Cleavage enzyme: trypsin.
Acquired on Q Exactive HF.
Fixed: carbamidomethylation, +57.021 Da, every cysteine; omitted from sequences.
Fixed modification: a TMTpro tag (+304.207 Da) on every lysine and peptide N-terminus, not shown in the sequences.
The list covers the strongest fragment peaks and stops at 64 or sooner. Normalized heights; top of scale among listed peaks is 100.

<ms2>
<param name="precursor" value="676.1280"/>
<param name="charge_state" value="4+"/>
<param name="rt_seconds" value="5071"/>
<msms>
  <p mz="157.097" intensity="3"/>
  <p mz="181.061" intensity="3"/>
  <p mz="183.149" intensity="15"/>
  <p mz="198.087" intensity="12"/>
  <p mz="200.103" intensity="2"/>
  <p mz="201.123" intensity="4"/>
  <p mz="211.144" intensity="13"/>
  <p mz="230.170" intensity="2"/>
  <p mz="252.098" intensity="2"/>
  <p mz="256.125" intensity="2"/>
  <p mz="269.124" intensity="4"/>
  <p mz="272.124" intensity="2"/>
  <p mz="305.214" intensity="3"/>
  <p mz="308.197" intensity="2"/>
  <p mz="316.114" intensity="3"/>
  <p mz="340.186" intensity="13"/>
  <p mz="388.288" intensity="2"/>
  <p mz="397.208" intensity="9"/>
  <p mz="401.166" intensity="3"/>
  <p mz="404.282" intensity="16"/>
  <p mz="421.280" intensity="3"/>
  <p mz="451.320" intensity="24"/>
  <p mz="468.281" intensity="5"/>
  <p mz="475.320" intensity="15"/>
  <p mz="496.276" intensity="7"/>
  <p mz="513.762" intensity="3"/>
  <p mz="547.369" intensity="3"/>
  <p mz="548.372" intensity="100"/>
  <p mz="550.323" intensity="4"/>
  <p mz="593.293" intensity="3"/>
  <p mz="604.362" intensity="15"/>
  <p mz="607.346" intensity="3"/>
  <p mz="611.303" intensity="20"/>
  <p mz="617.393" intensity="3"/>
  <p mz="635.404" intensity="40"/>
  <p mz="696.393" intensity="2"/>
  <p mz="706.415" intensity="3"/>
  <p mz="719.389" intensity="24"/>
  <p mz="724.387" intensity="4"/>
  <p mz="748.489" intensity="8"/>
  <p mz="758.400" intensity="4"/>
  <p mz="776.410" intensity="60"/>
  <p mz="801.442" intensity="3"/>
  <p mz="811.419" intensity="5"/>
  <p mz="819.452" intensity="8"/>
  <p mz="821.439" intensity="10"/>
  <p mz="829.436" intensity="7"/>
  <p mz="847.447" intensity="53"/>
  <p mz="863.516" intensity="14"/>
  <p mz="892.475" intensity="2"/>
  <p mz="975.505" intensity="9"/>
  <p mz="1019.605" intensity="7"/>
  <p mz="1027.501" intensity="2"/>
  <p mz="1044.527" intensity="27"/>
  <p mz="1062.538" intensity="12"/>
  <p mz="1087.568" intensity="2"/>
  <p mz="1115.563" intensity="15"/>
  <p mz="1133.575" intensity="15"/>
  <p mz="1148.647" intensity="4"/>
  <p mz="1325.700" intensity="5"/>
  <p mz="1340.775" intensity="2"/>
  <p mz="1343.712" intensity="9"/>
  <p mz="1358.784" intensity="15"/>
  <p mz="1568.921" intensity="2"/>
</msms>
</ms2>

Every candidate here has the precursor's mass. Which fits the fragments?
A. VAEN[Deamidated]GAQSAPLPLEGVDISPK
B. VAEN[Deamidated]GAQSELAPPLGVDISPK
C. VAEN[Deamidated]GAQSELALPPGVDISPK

Chosen: A (VAEN[Deamidated]GAQSAPLPLEGVDISPK).

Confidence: near certain, 99%
Assigned peaks: internal GV at 157.097 | internal PL-CO at 183.149 | internal AQ at 200.103 | internal IS at 201.123 | internal PL at 211.144 | internal GVD at 272.124 | cleaved tag at 305.214 | internal PLP at 308.197 | internal AEN[Deamidated] at 316.114 | internal PLE at 340.186 | internal PLEG at 397.208 | internal EGVD at 401.166 | b1 at 404.282 | internal PLPL at 421.280 | y1 at 451.320 | b2 at 475.320 | internal PLEGV at 496.276 | y2 at 548.372 | internal PLPLE at 550.323 | b3 at 604.362 | internal PLPLEG at 607.346 | internal PLEGVD at 611.303 | y3-H2O at 617.393 | y3 at 635.404 | b4 at 719.389 | y4 at 748.489 | b5-H2O at 758.400 | b5 at 776.410 | a6 at 819.452 | b6-H2O at 829.436 | b6 at 847.447 | y5 at 863.516 | b7 at 975.505 | y7 at 1019.605 | b8-H2O at 1044.527 | b8 at 1062.538 | b9-H2O at 1115.563 | b9 at 1133.575 | y8 at 1148.647 | b11-H2O at 1325.700 | y10-H2O at 1340.775 | b11 at 1343.712 | y10 at 1358.784 | y12 at 1568.921